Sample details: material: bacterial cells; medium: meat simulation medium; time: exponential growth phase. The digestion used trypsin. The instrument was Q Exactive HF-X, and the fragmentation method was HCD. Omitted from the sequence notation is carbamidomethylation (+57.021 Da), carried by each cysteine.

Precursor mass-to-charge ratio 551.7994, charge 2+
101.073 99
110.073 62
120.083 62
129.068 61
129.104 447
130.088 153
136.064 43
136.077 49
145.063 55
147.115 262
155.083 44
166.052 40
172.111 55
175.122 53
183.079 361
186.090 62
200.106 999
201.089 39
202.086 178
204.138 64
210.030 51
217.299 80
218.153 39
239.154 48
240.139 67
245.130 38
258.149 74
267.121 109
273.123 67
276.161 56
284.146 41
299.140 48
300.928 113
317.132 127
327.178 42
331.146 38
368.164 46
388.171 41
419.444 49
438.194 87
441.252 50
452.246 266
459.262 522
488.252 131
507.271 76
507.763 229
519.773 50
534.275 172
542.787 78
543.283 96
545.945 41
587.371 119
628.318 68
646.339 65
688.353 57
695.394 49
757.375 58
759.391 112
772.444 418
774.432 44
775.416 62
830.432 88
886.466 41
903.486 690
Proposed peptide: AQMGQKPSQK [98%]
Molecular formula: C45H79N15O15S
Error: +21.9 ppm
Bond coverage: 5 of 9
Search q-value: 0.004
Termini: one end was not made by the enzyme
Residues the ladder does not order: A1-Q2, Q5-K6, P7-Q9
Fragment assignments:
147.115	y1
459.262	y4
772.444	y7
903.486	y8
452.246	y8++
200.106	b2
331.146	b3
388.171	b4
129.104	y1-H2O
130.088	y1-NH3
258.149	y2-NH3
441.252	y4-H2O
886.466	y8-NH3
507.271	y9-H2O++
507.763	y9-NH3++
183.079	b2-NH3
172.111	a2
542.787	parent-H2O++
543.283	parent-NH3++
186.090	internal GQ
317.132	internal QMG
101.073	Imm-Q